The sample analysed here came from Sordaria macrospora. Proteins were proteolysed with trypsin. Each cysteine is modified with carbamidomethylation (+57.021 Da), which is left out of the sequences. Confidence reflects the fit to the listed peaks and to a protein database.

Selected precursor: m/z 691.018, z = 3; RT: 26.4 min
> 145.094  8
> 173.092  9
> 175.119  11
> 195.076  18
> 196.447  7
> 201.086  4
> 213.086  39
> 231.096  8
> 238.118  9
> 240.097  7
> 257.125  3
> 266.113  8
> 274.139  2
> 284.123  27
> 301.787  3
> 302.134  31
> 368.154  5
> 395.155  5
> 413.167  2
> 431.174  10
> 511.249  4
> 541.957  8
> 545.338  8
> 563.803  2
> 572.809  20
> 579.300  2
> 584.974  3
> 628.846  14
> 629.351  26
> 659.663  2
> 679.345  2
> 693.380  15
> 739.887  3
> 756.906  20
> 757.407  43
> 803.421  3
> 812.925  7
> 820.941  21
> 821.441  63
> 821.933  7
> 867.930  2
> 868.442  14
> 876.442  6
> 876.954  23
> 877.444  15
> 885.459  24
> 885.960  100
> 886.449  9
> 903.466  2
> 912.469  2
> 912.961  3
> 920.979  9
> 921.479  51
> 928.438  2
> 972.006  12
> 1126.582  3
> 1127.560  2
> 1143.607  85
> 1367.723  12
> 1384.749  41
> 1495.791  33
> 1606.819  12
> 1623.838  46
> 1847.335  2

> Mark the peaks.
y(1): 175.119
y(4): 545.338
y(6): 803.421
y(9): 1143.607
y(10)++: 628.846
y(11): 1384.749
y(12)++: 756.906
y(13)++: 820.941
y(14)++: 885.459
y(15)++: 920.979
b(2): 231.096
b(3): 302.134
b(4): 431.174
b(8): 928.438
y(9)-NH3: 1126.582
y(11)-NH3: 1367.723
y(12)-NH3: 1495.791
y(13)-NH3: 1623.838
y(14)-H2O++: 876.442
y(14)-NH3++: 876.954
y(15)-NH3++: 912.469
b(2)-H2O: 213.086
b(3)-H2O: 284.123
b(4)-H2O: 413.167
a(3): 274.139
TA internal: 173.092
AE internal: 201.086
QQ internal: 257.125

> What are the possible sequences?
(ac)-STAEQQQLPSREELKER (prob. 0.99)

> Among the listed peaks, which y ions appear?
y1, y4, y6, y9, y10, y11, y12, y13, y14 and y15.

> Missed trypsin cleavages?
Yes: after R11 and K15 (2 in all).

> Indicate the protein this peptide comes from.
SMP domain-containing protein (SMACR_03184, A0A8S9A5M4), residues 2 to 18.

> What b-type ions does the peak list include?
b2, b3, b4 and b8.